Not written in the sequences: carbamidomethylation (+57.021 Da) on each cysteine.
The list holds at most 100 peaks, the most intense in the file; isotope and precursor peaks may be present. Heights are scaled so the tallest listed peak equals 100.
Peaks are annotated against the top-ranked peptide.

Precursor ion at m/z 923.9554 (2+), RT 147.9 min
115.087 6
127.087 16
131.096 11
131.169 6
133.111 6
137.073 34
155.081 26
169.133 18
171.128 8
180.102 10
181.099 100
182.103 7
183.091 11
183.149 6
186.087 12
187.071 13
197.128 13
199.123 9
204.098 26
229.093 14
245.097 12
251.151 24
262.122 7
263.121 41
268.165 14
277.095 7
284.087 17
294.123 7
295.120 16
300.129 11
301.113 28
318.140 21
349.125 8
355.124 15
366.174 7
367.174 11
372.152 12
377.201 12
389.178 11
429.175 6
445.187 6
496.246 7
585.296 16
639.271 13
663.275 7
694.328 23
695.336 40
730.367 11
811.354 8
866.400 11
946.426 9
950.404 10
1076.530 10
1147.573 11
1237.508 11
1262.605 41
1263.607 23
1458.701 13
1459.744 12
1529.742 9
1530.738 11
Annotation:
m/z 204.098: y2 +NA
m/z 318.140: y3 +N
m/z 389.178: y4 +A
m/z 585.296: y6 +PV
m/z 155.081: b2 +GP
m/z 268.165: b3 +L
m/z 1076.530: b10
m/z 1147.573: b11 +A
m/z 1262.605: b12 +D
m/z 1458.701: b14 +PV
m/z 1529.742: b15 +A
m/z 186.087: y2-H2O
m/z 187.071: y2-NH3
m/z 300.129: y3-H2O
m/z 301.113: y3-NH3
m/z 372.152: y4-NH3
m/z 137.073: b2-H2O
m/z 694.328: b7-NH3
m/z 946.426: b9-NH3
m/z 127.087: a2
m/z 366.174: internal DHL
m/z 496.246: internal PVANN
m/z 1263.607: b12 iso1
m/z 1530.738: b15 iso1
ID: GPLENLSDHLADPVANNA
Reliability: 90%
Lower-ranked matches: -
Calculated monoisotopic mass: 1845.8857 Da
Mass error: +5.7 ppm
Share of listed intensity explained: 43%
Bond coverage: 8 of 17
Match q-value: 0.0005
Order not shown by the fragments: G1-P2, E4-L10, P13-V14, N17-A18

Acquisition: Organism: Physcomitrium patens. Sample details: material: protonema; treatment: low light; mixed genotypes: wild type background (plastid roGFP2 sensor line) and gr1 knockout. Protease for the digest: trypsin. Spectra were recorded on Q Exactive using HCD fragmentation.